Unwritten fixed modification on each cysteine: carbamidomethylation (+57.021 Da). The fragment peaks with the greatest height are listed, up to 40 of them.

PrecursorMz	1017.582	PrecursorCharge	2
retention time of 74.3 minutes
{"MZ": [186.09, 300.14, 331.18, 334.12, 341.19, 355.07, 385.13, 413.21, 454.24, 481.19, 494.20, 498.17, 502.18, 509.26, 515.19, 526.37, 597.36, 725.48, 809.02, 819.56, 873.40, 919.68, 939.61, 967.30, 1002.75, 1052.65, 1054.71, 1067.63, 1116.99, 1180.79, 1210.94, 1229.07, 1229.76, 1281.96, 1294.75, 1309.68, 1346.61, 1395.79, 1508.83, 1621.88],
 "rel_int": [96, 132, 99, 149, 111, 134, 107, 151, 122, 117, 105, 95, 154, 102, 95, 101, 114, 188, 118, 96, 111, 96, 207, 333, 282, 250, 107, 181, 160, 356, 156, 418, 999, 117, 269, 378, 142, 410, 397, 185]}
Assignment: GQNLLLTNLQTIQGILER[+10.0083]
Reliability: 0.99
Modified residues: a heavy SILAC label on R18; Formula: C82[13C]6H154N22[15N]4O28; Matched intensity: 43%; Bonds covered: 11 of 17; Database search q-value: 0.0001; Protein: Nucleoprotein TPR (TPR, P12270); Measured neutral mass: 2033.149 Da; Order taken from the database: G1-Q2, T11-I12, G14-R18
Peak assignments: 1395.79 y12+, 1508.83 y13+, 1309.68 b12+, 1180.79 y10+, 1294.75 y11+, 939.61 y8+, 725.48 y6+, 1621.88 y14+, 1067.63 y9+, 413.21 b4+, 300.14 b3+, 597.36 y5+, 385.13 a4+, 509.26 b5-NH3+, 526.37 b5+, 186.09 b2+

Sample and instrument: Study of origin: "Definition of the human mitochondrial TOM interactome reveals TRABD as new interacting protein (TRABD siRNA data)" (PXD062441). The sample under study is from Homo sapiens. The sample: strain: HEK293 Flp-In T-REx; material: whole cell lysate; medium: SILAC DMEM high glucose with 10% dialyzed FBS; time: 72 h after siRNA transfection; silac mix: TRABD siRNA versus non-targeting siRNA. The peptides result from digestion with trypsin. Spectra were acquired by HCD fragmentation; the instrument was Orbitrap Ascend. Expect fragment mass errors of up to 0.5 m/z.